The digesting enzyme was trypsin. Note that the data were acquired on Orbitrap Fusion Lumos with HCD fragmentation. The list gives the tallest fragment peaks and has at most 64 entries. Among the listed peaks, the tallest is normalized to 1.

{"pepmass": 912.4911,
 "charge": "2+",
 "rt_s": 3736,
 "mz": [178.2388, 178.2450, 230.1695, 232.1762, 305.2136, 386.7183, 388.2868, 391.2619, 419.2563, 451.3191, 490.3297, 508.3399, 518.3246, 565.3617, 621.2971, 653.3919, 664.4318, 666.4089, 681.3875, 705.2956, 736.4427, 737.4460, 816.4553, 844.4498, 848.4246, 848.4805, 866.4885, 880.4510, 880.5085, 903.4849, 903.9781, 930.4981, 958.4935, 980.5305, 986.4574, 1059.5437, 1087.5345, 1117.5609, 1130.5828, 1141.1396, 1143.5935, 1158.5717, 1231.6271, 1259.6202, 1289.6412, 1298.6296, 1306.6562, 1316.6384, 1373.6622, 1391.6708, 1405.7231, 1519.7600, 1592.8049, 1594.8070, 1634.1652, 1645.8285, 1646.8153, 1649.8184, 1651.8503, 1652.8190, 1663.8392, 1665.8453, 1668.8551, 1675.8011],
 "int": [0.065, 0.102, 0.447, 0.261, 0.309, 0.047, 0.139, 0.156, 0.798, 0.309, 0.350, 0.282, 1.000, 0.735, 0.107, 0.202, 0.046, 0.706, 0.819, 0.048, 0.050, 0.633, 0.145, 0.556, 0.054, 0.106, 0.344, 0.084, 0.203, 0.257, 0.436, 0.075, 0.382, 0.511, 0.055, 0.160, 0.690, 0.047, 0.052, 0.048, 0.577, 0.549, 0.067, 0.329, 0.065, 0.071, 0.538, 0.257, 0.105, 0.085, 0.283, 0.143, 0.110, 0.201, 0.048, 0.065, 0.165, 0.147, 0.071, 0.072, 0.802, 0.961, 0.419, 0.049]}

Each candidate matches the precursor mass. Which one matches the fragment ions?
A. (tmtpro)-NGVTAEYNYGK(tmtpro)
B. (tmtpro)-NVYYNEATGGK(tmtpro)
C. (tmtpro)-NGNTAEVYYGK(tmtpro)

Which one? B, (tmtpro)-NVYYNEATGGK(tmtpro).

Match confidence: very high
Annotated peaks: 451.3191 y1 | 508.3399 y2 | 565.3617 y3 | 666.4089 y4 | 737.4460 y5 | 866.4885 y6 | 980.5305 y7 | 1143.5935 y8 | 1306.6562 y9 | 1405.7231 y10 | 419.2563 b1 | 518.3246 b2 | 681.3875 b3 | 844.4498 b4 | 958.4935 b5 | 1087.5345 b6 | 1158.5717 b7 | 1259.6202 b8 | 1316.6384 b9 | 1373.6622 b10 | 848.4805 y6-H2O | 1289.6412 y9-NH3 | 1298.6296 b9-H2O | 391.2619 a1 | 490.3297 a2 | 653.3919 a3 | 816.4553 a4 | 930.4981 a5 | 1059.5437 a6 | 1130.5828 a7 | 1231.6271 a8 | 903.4849 prec-H2O(2+) | 903.9781 prec-NH3(2+) | 305.2136 intact tag